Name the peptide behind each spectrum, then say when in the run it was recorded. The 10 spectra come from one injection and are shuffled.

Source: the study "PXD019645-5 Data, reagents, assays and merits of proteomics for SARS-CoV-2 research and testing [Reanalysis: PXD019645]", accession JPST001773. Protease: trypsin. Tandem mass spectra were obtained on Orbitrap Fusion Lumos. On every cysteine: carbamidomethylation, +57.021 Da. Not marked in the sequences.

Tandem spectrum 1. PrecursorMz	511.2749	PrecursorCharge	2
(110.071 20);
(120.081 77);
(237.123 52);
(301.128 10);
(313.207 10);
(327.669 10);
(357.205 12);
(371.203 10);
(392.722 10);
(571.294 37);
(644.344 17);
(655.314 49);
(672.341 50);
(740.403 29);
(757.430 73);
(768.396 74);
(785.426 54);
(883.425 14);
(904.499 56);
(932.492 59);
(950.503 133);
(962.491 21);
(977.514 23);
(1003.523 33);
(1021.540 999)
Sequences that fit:
- RREETIFA (confidence 0.99)
Explained peaks: 237.123 (y2), 313.207 (b2), 571.294 (b4), 672.341 (b5), 785.426 (b6), 932.492 (b7), 655.314 (b5-NH3), 327.669 (b5-H2O++), 768.396 (b6-NH3), 644.344 (a5), 757.430 (a6), 904.499 (a7), 1021.540 (precursor), 120.081 (imm(F))
Retention time: 5.6 min

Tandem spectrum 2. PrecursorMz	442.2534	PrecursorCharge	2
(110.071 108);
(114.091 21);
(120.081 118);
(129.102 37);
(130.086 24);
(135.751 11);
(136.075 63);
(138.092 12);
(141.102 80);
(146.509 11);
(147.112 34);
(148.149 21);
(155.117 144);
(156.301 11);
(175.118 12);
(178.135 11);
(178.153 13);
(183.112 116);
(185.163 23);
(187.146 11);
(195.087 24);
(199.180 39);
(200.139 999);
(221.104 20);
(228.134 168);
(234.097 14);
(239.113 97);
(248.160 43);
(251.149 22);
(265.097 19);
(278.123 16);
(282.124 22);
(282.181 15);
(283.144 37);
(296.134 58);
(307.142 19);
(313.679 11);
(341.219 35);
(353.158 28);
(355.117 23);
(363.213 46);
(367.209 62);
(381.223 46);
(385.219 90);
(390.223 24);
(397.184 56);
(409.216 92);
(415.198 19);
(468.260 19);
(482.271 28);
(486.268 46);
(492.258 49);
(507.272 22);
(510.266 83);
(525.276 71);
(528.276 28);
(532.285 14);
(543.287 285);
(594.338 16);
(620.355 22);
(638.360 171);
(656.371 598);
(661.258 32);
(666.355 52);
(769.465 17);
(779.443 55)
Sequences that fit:
- NILGAPGNK (confidence 0.95)
Explained peaks: 147.112 (y1), 486.268 (y5), 543.287 (y6), 656.371 (y7), 228.134 (b2), 341.219 (b3), 129.102 (y1-H2O), 130.086 (y1-NH3), 200.139 (a2)
Retention time: 6.8 min

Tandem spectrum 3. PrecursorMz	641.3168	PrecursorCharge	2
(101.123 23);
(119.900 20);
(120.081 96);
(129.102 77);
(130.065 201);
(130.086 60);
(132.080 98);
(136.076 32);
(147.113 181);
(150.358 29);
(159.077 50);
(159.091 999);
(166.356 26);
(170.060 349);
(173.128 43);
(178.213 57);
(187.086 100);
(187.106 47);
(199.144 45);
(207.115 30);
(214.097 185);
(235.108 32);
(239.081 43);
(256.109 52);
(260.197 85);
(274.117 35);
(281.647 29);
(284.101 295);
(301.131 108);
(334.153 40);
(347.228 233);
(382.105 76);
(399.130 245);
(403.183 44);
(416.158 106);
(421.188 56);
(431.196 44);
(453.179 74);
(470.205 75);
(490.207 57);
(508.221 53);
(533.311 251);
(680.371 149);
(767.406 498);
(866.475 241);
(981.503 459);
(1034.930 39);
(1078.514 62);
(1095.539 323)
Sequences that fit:
- WNDVSFWSIK (confidence 0.99)
Explained peaks: 147.113 (y1), 260.197 (y2), 347.228 (y3), 533.311 (y4), 680.371 (y5), 767.406 (y6), 866.475 (y7), 981.503 (y8), 1095.539 (y9), 301.131 (b2), 416.158 (b3), 129.102 (y1-H2O), 130.086 (y1-NH3), 1078.514 (y9-NH3), 284.101 (b2-NH3), 399.130 (b3-NH3), 187.106 (int(VS)), 235.108 (int(SF)), 256.109 (int(WS-H2O)), 274.117 (int(WS)), 334.153 (int(FW)), 421.188 (int(SFW)), 508.221 (int(SFWS)), 120.081 (imm(F)), 159.091 (imm(W))
Retention time: 13.6 min

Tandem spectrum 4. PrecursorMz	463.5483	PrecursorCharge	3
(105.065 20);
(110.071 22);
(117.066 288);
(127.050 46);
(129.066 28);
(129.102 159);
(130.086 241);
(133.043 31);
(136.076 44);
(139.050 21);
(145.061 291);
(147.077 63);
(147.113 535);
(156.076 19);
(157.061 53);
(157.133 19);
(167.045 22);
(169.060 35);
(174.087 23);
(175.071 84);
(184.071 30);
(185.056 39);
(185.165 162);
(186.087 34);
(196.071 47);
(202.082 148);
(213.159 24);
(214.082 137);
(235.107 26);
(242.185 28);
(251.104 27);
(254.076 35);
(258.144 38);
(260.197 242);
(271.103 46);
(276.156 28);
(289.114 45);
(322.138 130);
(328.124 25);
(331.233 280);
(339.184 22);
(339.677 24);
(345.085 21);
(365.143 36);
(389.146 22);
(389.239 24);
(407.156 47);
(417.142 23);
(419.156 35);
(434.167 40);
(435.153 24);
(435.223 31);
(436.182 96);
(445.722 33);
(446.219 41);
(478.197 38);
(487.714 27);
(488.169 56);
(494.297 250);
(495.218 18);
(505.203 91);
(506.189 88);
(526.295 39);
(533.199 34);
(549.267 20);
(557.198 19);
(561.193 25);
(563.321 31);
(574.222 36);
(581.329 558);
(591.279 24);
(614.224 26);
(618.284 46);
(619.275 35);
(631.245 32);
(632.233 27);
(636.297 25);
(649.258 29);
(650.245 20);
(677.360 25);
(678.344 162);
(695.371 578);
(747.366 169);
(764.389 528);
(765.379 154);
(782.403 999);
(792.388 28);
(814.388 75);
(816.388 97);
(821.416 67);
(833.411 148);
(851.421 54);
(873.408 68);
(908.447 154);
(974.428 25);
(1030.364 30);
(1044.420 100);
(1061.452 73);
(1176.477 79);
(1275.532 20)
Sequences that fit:
- LVDSCCQHLEK (confidence 0.99)
Explained peaks: 147.113 (y1), 276.156 (y2), 389.239 (y3), 526.295 (y4), 814.388 (y6), 974.428 (y7), 487.714 (y7++), 1061.452 (y8), 1176.477 (y9), 1275.532 (y10), 213.159 (b2), 129.102 (y1-H2O), 130.086 (y1-NH3), 258.144 (y2-H2O), 1044.420 (y8-NH3), 185.165 (a2), 110.071 (imm(H)), 133.043 (imm(C(cam)))
Retention time: 4.0 min

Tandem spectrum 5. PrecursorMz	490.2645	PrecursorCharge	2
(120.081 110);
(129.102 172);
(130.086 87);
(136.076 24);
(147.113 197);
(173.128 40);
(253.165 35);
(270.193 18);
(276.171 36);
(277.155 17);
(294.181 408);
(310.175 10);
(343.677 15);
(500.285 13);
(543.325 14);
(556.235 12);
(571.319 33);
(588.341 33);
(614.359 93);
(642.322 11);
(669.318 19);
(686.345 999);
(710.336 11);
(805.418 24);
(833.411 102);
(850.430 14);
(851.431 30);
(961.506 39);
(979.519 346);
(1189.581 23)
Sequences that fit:
- IRETADFK (confidence 0.99)
Explained peaks: 147.113 (y1), 294.181 (y2), 710.336 (y6), 270.193 (b2), 500.285 (b4), 571.319 (b5), 686.345 (b6), 343.677 (b6++), 833.411 (b7), 129.102 (y1-H2O), 130.086 (y1-NH3), 276.171 (y2-H2O), 277.155 (y2-NH3), 253.165 (b2-NH3), 669.318 (b6-NH3), 543.325 (a5), 805.418 (a7), 979.519 (precursor), 120.081 (imm(F))
Retention time: 3.9 min

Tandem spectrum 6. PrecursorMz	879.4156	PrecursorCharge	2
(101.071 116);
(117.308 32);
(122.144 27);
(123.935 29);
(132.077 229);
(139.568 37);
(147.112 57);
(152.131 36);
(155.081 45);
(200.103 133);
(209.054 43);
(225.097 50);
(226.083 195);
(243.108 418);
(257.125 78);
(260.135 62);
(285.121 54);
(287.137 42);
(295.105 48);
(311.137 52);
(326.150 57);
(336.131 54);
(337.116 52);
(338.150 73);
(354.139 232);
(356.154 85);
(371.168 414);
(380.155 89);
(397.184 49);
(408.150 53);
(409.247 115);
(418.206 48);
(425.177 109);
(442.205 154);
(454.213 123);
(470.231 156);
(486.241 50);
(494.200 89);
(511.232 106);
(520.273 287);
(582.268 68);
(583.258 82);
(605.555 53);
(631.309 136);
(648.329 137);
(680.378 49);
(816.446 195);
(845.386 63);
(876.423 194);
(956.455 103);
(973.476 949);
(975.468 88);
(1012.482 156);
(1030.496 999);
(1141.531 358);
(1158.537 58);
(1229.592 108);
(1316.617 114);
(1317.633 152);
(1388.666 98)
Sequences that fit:
- NQQASAQGPQMPGSTQK (confidence 0.99)
Explained peaks: 147.112 (y1), 520.273 (y5), 876.423 (y8), 973.476 (y9), 1030.496 (y10), 1158.537 (y11), 1229.592 (y12), 1316.617 (y13), 243.108 (b2), 371.168 (b3), 442.205 (b4), 956.455 (y9-NH3), 1012.482 (y10-H2O), 1141.531 (y11-NH3), 225.097 (b2-H2O), 226.083 (b2-NH3), 354.139 (b3-NH3), 425.177 (b4-NH3), 511.232 (b5-H2O), 582.268 (b6-H2O), 583.258 (b6-NH3), 155.081 (int(GP)), 200.103 (int(QA)), 257.125 (int(QQ)), 287.137 (int(QAS)), 454.213 (int(PQMP)), 101.071 (imm(Q))
Retention time: 4.0 min

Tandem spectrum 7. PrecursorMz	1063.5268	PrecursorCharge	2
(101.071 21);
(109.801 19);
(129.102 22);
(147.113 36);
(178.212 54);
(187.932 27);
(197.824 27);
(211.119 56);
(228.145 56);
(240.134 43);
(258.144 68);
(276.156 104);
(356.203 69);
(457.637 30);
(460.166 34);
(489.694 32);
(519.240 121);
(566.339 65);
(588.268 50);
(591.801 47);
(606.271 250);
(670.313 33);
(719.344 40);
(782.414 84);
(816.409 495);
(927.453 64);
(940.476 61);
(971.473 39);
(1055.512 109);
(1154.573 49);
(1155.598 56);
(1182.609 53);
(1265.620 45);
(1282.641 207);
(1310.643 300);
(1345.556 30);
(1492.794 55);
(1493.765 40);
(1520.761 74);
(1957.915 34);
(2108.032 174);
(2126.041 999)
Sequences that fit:
- ARQPLSEASNQQPLSGGEEK (confidence 0.99)
Explained peaks: 147.113 (y1), 276.156 (y2), 519.240 (y5), 606.271 (y6), 816.409 (y8), 228.145 (b2), 356.203 (b3), 566.339 (b5), 782.414 (b7), 940.476 (b9), 591.801 (b11++), 1310.643 (b12), 129.102 (y1-H2O), 258.144 (y2-H2O), 211.119 (b2-NH3), 1282.641 (a12), 2126.041 (precursor), 101.071 (imm(Q))
Retention time: 5.6 min

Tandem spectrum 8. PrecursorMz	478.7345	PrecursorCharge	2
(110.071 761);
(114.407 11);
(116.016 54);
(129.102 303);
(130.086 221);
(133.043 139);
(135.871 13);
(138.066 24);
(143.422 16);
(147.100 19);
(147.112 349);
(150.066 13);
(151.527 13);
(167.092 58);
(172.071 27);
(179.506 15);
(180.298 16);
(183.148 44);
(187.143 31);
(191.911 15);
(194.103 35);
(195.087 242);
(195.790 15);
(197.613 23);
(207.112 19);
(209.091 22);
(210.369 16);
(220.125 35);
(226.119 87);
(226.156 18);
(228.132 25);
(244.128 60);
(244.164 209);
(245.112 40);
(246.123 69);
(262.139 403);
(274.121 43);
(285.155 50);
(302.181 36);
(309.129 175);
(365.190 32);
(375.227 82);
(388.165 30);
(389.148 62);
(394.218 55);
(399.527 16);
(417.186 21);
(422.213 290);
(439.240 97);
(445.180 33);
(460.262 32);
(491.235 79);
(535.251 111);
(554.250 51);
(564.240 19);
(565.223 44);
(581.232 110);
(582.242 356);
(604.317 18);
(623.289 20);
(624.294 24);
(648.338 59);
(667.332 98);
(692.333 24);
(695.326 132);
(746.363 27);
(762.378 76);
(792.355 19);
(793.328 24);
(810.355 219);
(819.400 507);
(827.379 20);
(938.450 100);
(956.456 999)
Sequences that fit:
- HGNLCLDK (confidence 0.99)
Explained peaks: 147.112 (y1), 262.139 (y2), 375.227 (y3), 535.251 (y4), 648.338 (y5), 762.378 (y6), 819.400 (y7), 195.087 (b2), 309.129 (b3), 422.213 (b4), 582.242 (b5), 695.326 (b6), 810.355 (b7), 129.102 (y1-H2O), 130.086 (y1-NH3), 244.128 (y2-H2O), 245.112 (y2-NH3), 564.240 (b5-H2O), 565.223 (b5-NH3), 793.328 (b7-NH3), 167.092 (a2), 394.218 (a4), 554.250 (a5), 667.332 (a6), 956.456 (precursor), 172.071 (int(GN)), 228.132 (int(NL)), 274.121 (int(LC)), 285.155 (int(GNL)), 388.165 (int(NLC)), 389.148 (int(CLD)), 110.071 (imm(H)), 133.043 (imm(C(cam)))
Retention time: 3.4 min

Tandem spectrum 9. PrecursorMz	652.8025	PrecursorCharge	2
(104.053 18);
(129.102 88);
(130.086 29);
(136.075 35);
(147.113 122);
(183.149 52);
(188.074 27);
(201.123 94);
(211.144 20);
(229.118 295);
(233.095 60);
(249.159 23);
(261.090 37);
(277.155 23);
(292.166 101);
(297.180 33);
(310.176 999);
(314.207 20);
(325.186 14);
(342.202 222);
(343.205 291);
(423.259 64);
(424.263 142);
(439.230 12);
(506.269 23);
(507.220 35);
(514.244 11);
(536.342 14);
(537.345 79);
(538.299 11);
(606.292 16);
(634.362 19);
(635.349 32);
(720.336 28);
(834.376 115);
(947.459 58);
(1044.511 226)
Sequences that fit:
- MEPLNNVCAEK (confidence 0.99)
Explained peaks: 147.113 (y1), 507.220 (y4), 606.292 (y5), 720.336 (y6), 834.376 (y7), 947.459 (y8), 1044.511 (y9), 261.090 (b2), 129.102 (y1-H2O), 130.086 (y1-NH3), 514.244 (y9-NH3++), 233.095 (a2), 325.186 (int(PLN)), 439.230 (int(PLNN)), 538.299 (int(PLNNV)), 104.053 (imm(M))
Retention time: 6.9 min

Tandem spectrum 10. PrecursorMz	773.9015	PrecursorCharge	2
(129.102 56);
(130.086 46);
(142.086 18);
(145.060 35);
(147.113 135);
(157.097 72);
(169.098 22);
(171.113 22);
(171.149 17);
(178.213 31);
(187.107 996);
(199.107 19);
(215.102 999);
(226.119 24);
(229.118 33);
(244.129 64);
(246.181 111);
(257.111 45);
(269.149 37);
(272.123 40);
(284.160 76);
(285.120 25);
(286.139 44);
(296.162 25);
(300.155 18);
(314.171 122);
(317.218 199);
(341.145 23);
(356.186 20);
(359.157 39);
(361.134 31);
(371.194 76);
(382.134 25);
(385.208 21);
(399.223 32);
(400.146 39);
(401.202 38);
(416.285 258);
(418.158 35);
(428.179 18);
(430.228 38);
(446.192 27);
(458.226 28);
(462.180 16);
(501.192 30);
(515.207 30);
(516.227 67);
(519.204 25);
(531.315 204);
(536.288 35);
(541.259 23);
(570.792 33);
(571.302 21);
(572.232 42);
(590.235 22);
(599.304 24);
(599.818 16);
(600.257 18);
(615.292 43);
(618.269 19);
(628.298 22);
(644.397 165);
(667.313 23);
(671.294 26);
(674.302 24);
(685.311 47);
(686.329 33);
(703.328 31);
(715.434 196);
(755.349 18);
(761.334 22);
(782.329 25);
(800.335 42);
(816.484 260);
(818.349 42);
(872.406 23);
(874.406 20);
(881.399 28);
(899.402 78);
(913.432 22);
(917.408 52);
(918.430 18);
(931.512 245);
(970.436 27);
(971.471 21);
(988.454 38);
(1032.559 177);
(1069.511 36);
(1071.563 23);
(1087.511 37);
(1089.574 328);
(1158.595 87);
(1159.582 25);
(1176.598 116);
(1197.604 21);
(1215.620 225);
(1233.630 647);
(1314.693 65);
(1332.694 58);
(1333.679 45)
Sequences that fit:
- DVVGSGTDTALDVAVK (confidence 0.99)
Explained peaks: 147.113 (y1), 246.181 (y2), 317.218 (y3), 416.285 (y4), 531.315 (y5), 644.397 (y6), 715.434 (y7), 816.484 (y8), 931.512 (y9), 1032.559 (y10), 1089.574 (y11), 1176.598 (y12), 1233.630 (y13), 1332.694 (y14), 215.102 (b2), 314.171 (b3), 371.194 (b4), 458.226 (b5), 129.102 (y1-H2O), 130.086 (y1-NH3), 1071.563 (y11-H2O), 536.288 (y11-H2O++), 1158.595 (y12-H2O), 1159.582 (y12-NH3), 1215.620 (y13-H2O), 1314.693 (y14-H2O), 296.162 (b3-H2O), 187.107 (a2), 430.228 (a5), 145.060 (int(GS)), 157.097 (int(VG)), 171.113 (int(VA)), 226.119 (int(VGS-H2O)), 229.118 (int(LD)), 244.129 (int(VGS)), 286.139 (int(DVA)), 300.155 (int(ALD)), 361.134 (int(SGTD)), 385.208 (int(DVAV)), 399.223 (int(ALDV)), 401.202 (int(DTAL))
Retention time: 11.3 min